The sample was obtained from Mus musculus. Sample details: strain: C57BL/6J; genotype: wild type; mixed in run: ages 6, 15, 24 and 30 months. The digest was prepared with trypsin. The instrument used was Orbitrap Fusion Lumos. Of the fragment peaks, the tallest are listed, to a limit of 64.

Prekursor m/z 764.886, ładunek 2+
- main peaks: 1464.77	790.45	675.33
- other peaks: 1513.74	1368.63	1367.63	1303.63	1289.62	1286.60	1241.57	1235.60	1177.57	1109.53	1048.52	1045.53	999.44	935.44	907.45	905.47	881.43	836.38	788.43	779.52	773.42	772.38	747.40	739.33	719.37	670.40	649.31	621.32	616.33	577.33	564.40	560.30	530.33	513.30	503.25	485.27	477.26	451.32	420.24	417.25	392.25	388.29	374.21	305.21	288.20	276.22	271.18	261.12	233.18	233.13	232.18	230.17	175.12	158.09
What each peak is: 175.12 is y1, 288.20 is y2, 417.25 is y3, 530.33 is y4, 790.45 is y6, 905.47 is y7, 1109.53 is y9, 420.24 is b1, 477.26 is b2, 739.33 is b4, 836.38 is b5, 999.44 is b6, 1241.57 is b8, 158.09 is y1-NH3, 271.18 is y2-NH3, 513.30 is y4-NH3, 773.42 is y6-NH3, 1045.53 is y9-CH4SO, 560.30 is b3-CH4SO, 675.33 is b4-CH4SO, 772.38 is b5-CH4SO, 935.44 is b6-CH4SO, 1048.52 is b7-CH4SO, 1177.57 is b8-CH4SO, 392.25 is a1, 233.13 is internal PY-CO, 261.12 is internal PY, 374.21 is internal PYI, 503.25 is internal PYIE, 616.33 is internal PYIEL, 305.21 is whole tag
Putative peptide: (+304.21)-DGM(+15.99)DPYIELR [confident, 99%]
Molecular formula: C60[13C]7H106N14[15N]2O22S; Intensity explained: 69%; Bond coverage: 9 of 9; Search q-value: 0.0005; Protein's organism: Mus musculus